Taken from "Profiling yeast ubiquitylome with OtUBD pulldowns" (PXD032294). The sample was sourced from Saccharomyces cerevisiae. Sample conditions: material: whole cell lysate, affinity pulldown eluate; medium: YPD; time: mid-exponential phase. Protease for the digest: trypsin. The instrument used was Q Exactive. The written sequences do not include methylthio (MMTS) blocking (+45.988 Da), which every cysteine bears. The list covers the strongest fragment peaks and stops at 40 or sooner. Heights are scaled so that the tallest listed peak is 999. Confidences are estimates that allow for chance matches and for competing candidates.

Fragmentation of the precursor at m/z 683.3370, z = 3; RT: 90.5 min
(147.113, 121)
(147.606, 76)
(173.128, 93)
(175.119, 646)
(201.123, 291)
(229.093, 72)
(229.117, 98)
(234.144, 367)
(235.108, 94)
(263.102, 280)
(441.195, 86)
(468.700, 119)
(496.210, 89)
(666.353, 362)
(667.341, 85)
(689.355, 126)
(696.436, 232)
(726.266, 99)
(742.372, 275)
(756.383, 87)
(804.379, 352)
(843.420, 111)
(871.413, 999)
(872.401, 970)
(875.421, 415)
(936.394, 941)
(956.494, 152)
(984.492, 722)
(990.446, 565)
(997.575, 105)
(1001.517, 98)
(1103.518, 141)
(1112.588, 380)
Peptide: DLRVEEEIKPLDDM(+15.99)DSK
Match probability: 0.90
Lower-ranked matches: none
Elemental formula: C85H142N22O34S | Precursor mass error: +5.5 ppm | Explained intensity: 59% | Cleavages seen: 9 of 16 | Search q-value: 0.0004 | Protein: Choline transporter (HNM1, P19807) | Protein positions: 27-43 | Taxon: Saccharomyces cerevisiae | Neutral mass: 2046.989 Da | Order not shown by the fragments: D1-L2, R3-E6, P10-L11, M14-D15
Explained peaks: 871.41 -> b7 | 872.40 -> y8-CH4SO | 936.39 -> y8 | 984.49 -> b8 | 1112.59 -> b9 | 234.14 -> y2 | 201.12 -> a2 | 742.37 -> b6 | 147.11 -> y1 | 468.70 -> y8^2 | 843.42 -> a7 | 726.27 -> y6 | 229.12 -> b2 | 496.21 -> y4 | 441.20 -> internal PLDD